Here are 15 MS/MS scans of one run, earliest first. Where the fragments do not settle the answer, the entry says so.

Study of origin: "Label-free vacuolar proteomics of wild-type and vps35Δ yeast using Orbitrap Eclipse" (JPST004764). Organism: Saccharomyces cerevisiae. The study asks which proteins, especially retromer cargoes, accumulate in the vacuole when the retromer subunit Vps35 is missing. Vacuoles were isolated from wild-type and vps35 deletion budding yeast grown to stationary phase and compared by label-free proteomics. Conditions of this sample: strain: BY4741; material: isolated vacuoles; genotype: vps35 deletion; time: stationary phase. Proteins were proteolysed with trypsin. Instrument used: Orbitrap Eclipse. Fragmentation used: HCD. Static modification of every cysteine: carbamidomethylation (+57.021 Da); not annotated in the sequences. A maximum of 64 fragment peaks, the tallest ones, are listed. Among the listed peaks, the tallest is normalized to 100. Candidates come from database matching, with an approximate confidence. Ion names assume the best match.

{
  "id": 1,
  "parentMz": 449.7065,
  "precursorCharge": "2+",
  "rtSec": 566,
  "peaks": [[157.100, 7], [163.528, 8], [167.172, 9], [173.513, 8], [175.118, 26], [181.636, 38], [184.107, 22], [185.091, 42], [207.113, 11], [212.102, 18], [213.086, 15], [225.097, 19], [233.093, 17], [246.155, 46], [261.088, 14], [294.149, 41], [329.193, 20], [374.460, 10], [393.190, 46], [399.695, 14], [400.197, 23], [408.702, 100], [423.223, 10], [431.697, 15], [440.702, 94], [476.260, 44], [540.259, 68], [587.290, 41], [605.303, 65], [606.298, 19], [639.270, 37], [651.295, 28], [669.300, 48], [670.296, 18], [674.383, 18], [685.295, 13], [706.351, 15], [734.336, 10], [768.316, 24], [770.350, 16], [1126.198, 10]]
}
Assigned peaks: 440.70 (p-H2O 2+); 540.26 (y4); 605.30 (y5-CH4SO); 669.30 (y5); 246.16 (y2); 393.19 (y3); 476.26 (y4-CH4SO); 651.30 (y5-H2O); 175.12 (y1); 329.19 (y3-CH4SO); 212.10 (b2-H2O); 770.35 (y6); 213.09 (b2-NH3); 706.35 (y6-CH4SO)
Interpretation: QTEFM(+15.99)AR (confidence 0.99)
Error: -3.3 ppm
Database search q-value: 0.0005

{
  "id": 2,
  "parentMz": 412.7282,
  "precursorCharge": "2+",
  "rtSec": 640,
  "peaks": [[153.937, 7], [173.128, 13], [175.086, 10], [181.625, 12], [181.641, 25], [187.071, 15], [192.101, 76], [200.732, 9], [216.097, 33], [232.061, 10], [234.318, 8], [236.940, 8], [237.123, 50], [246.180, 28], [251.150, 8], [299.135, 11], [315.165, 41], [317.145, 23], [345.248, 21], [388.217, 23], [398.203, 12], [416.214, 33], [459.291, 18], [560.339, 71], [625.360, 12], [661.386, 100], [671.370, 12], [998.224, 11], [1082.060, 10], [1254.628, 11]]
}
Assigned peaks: 661.39 (y6); 560.34 (y5); 237.12 (a2); 315.17 (int TNV); 416.21 (int TTNV); 246.18 (y2); 317.15 (int TTN); 345.25 (y3); 459.29 (y4); 299.14 (int TTN-H2O)
Interpretation: YTTNVVK (confidence 0.99)
Error: -2.6 ppm
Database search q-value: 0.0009

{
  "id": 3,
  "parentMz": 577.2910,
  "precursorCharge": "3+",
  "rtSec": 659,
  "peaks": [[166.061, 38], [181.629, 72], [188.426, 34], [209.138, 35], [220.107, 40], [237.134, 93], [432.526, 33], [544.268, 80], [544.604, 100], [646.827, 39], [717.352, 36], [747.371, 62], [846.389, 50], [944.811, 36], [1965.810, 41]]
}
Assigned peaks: 544.60 (y15 3+ 13C); 237.13 (b2); 544.27 (y15 3+); 747.37 (y14 2+); 846.39 (y8); 646.83 (y12 2+); 717.35 (y7); 209.14 (a2)
Interpretation: VHNSPLVHEVNGNEGK (confidence 0.90)
Error: -1.8 ppm
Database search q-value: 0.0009

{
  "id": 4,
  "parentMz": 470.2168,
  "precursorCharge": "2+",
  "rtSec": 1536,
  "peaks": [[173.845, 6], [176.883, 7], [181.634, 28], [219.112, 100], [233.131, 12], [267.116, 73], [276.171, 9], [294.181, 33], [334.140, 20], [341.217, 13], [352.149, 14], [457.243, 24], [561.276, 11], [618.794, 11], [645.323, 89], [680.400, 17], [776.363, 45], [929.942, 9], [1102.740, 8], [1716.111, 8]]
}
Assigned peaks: 645.32 (y5); 267.12 (a2); 776.36 (y6); 294.18 (y2); 457.24 (y3); 334.14 (int STY-H2O); 352.15 (int STY); 276.17 (y2-H2O)
Interpretation: YMSTYFK (confidence 0.99)
Error: -1.9 ppm
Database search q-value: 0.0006

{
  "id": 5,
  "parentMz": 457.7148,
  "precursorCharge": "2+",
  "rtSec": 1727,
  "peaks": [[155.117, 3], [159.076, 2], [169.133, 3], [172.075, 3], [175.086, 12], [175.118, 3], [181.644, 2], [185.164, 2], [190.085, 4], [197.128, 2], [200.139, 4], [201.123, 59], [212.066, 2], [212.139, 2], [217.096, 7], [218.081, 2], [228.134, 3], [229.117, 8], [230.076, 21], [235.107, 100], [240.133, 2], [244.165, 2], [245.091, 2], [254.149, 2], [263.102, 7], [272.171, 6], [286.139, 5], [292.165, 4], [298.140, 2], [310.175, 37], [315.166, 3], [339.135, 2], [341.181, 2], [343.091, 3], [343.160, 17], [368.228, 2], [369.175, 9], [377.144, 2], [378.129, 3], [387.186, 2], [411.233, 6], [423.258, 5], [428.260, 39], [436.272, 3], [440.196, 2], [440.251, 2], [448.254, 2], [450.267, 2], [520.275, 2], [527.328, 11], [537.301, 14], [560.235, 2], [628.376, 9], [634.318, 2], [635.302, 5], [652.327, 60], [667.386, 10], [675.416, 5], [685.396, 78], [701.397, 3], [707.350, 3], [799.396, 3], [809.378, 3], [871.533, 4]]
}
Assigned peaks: 235.11 (a2); 652.33 (y5); 310.18 (y2); 343.16 (int DNI); 537.30 (y4); 263.10 (b2); 423.26 (y3); 635.30 (y5-NH3); 292.17 (y2-H2O); 378.13 (b3); 799.40 (y6); 520.28 (y4-NH3); 377.14 (int FDN); 634.32 (y5-H2O); 245.09 (b2-H2O)
Interpretation: DFDNIYK (confidence 0.99)
Error: -3.4 ppm
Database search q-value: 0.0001

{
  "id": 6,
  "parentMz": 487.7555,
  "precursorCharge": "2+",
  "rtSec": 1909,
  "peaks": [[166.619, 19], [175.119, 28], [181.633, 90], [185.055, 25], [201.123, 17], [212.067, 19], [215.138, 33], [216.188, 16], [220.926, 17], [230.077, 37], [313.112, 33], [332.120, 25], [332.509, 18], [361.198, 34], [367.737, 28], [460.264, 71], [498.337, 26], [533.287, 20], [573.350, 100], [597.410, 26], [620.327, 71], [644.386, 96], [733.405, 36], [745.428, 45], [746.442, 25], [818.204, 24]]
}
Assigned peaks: 573.35 (y4); 644.39 (y5); 460.26 (y3); 745.43 (y6); 230.08 (b2); 361.20 (y2); 313.11 (b3-H2O); 175.12 (y1); 212.07 (b2-H2O)
Interpretation: DNTAIVWR (confidence 0.99)
Error: -1.7 ppm
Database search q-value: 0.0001

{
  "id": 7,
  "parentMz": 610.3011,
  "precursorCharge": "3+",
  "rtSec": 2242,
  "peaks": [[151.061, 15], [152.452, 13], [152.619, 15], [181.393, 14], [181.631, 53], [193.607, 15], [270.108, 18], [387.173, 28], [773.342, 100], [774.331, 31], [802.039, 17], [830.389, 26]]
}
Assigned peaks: 773.34 (y6); 387.17 (y6 2+); 830.39 (b9)
Interpretation: LIEGDTGSGIIPDEQER (confidence 0.60)

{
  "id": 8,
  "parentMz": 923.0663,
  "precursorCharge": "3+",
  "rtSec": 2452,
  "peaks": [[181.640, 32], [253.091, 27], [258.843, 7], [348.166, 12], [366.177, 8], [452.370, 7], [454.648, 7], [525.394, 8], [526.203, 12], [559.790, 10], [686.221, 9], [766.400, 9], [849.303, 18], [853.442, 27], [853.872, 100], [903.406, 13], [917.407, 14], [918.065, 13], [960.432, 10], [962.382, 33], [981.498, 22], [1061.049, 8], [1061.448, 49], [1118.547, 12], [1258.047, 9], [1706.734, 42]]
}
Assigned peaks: 853.87 (y14 2+); 1061.45 (b8); 1706.73 (y14); 962.38 (b7); 253.09 (b2); 853.44 (y7); 981.50 (y8); 849.30 (b6); 903.41 (y15 2+); 1118.55 (y9); 526.20 (b4); 348.17 (b3-H2O); 559.79 (y9 2+); 1258.05 (y20 2+); 766.40 (y6); 366.18 (b3)
Interpretation: HDLCCYIVPSCDEHQSEYVSLR (confidence 0.90)
Error: -2.4 ppm
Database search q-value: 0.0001

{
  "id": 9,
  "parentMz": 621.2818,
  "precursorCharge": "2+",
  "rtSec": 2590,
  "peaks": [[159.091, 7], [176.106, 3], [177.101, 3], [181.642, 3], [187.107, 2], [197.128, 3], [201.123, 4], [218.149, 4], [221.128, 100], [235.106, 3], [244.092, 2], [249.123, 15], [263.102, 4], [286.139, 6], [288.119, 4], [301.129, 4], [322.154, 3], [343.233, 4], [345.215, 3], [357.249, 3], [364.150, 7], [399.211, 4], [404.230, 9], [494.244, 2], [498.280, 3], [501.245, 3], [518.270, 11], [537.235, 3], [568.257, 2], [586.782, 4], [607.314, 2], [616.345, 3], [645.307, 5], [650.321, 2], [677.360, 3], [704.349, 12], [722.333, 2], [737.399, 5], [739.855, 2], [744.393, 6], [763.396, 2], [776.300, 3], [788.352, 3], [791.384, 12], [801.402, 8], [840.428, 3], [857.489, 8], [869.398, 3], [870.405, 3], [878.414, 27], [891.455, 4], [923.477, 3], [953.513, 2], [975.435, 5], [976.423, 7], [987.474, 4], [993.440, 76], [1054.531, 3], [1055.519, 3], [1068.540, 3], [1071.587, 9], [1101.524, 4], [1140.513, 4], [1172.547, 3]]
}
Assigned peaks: 221.13 (a2); 993.44 (y8); 878.41 (y7); 249.12 (b2); 791.38 (y6); 704.35 (y5); 518.27 (y4); 404.23 (y3); 159.09 (immonium W); 364.15 (b3); 976.42 (y8-NH3); 975.44 (y8-H2O); 263.10 (int FD); 1140.51 (y9); 218.15 (y2); 301.13 (int WN); 201.12 (y2-NH3); 235.11 (int FD-CO); 501.25 (y4-NH3)
Interpretation: TFDSSWNWAK (confidence 0.99)
Error: -1.8 ppm
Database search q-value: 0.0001

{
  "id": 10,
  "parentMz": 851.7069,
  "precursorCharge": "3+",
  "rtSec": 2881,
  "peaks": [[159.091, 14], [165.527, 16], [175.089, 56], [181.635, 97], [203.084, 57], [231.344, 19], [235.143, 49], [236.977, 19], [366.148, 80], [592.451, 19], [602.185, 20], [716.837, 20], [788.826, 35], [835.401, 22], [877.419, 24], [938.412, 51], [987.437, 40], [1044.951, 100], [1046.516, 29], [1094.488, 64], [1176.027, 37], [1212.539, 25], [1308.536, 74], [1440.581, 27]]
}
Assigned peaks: 1044.95 (y19 2+); 366.15 (b3); 1308.54 (y12); 1094.49 (y20 2+); 203.08 (b2); 175.09 (a2); 987.44 (y18 2+); 1176.03 (y21 2+); 788.83 (y14 2+); 835.40 (y7)
Interpretation: MAYVDVINAHMGADDDTTLDEEK (confidence 0.90)
Error: -2.3 ppm
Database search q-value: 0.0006

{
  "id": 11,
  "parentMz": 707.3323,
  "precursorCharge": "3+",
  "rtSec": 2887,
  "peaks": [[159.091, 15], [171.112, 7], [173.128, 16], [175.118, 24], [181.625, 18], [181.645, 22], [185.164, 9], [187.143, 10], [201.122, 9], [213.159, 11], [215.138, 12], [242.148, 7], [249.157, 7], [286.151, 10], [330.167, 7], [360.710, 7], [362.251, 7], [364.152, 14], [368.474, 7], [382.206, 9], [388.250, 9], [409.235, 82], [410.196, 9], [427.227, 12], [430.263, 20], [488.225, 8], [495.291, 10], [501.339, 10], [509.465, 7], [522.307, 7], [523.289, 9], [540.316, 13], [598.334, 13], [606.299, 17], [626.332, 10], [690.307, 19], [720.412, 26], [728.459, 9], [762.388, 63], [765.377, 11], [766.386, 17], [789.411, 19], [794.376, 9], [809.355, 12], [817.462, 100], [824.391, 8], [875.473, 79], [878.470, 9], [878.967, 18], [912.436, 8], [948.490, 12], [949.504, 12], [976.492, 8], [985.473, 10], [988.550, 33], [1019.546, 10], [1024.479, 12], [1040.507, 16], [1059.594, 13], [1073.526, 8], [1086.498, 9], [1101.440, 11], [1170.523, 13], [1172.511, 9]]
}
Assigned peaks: 817.46 (y7); 409.24 (y3); 720.41 (y6); 175.12 (y1); 948.49 (y8); 809.36 (b7); 1101.44 (b9); 1019.55 (y9); 1172.51 (b10); 522.31 (y4); 360.71 (y6 2+)
Interpretation: ASQDMYLYEAMPPTLPHR (confidence 0.90)
Error: -5.5 ppm
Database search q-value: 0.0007

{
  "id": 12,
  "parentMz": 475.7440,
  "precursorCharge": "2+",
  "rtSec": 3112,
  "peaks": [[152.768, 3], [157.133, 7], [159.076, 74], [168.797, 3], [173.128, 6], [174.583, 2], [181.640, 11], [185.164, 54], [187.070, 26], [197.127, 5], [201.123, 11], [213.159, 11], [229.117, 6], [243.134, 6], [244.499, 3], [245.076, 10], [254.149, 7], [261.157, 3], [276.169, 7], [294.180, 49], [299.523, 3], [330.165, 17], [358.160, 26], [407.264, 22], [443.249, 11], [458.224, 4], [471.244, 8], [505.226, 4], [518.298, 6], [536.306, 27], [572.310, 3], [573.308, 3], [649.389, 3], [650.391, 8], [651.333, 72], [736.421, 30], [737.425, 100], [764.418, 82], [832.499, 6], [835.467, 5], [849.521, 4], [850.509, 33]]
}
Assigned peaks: 764.42 (y6); 159.08 (a2); 651.33 (y5); 294.18 (y2); 536.31 (y4); 187.07 (b2); 358.16 (int LDE); 407.26 (y3); 201.12 (int LD-CO); 245.08 (int DE); 471.24 (int LDEL); 276.17 (y2-H2O); 229.12 (int LD); 243.13 (int EL); 518.30 (y4-H2O); 505.23 (int DELF); 261.16 (int LF)
Interpretation: DALDELFK (confidence 0.99)
Error: -2.3 ppm
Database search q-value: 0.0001

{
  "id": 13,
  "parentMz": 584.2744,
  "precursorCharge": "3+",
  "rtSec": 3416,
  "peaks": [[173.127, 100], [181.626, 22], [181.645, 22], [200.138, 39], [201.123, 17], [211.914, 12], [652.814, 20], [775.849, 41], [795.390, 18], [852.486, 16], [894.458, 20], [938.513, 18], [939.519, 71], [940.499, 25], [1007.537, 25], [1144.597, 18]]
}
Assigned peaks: 173.13 (a2); 775.85 (y13 2+); 1007.54 (y9); 894.46 (y8); 652.81 (y11 2+); 795.39 (y7); 1144.60 (y10); 201.12 (b2)
Interpretation: SIDMCHLVEDGLSFK (confidence 0.90)
Error: -3.0 ppm
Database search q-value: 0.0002

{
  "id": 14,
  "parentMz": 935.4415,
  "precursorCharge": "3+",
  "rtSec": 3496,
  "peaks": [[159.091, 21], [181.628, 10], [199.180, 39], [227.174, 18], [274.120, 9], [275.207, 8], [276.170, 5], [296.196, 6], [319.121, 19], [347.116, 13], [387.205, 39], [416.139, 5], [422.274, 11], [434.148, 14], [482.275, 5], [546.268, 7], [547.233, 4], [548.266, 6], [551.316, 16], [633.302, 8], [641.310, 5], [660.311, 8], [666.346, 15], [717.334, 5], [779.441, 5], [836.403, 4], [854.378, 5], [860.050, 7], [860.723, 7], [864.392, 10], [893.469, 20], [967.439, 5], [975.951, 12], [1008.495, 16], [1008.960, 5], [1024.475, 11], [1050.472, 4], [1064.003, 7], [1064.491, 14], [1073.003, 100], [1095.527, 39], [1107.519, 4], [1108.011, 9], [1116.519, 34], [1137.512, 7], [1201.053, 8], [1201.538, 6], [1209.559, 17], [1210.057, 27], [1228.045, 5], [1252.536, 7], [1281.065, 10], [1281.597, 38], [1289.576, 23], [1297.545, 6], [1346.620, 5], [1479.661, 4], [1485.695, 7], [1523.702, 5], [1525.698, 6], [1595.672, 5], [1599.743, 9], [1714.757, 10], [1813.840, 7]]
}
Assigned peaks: 1073.00 (y18 2+); 1095.53 (y9); 199.18 (a2); 387.21 (b3); 1281.60 (y10); 1116.52 (y19 2+); 1210.06 (y20 2+ 13C); 1289.58 (y21 2+); 159.09 (immonium W); 893.47 (y7); 319.12 (int CW-CO); 227.17 (b2); 1209.56 (y20 2+); 1008.50 (y8); 551.32 (y4); 666.35 (y5); 1064.49 (y18-NH3 2+); 434.15 (int CWS); 347.12 (int CW); 975.95 (y16 2+); 1024.48 (y17 2+); 422.27 (y3); 1714.76 (y14); 1281.07 (y21-NH3 2+); 1599.74 (y13); 1108.01 (y19-NH3 2+); 274.12 (int LC); 1201.05 (y20-NH3 2+); 275.21 (y2); 660.31 (b5); 546.27 (int PPHVD); 860.05 (y21 3+); 1485.70 (y12); 1064.00 (y18-H2O 2+); 1813.84 (y15); 548.27 (y9 2+); 967.44 (y16-NH3 2+); 1523.70 (b13); 641.31 (y10 2+); 276.17 (int FK); 416.14 (int CWS-H2O); 836.40 (b7-H2O); 1107.52 (y19-H2O 2+); 547.23 (int LCWS)
Interpretation: LLCWSPPHVDNGFWSDNIDEFKK (confidence 0.99)
Error: -1.3 ppm
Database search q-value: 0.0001

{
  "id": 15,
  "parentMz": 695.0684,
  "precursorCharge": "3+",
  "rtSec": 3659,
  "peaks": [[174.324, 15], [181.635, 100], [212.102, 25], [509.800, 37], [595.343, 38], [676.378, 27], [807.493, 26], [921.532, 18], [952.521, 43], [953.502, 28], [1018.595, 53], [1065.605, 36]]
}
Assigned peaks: 1018.60 (y9); 952.52 (b8); 595.34 (y5); 509.80 (y9 2+); 1065.61 (b9); 807.49 (y7); 212.10 (int PN); 921.53 (y8)
Interpretation: YLSQHPLLLPNIVTFISK (confidence 0.90)
Error: -2.1 ppm
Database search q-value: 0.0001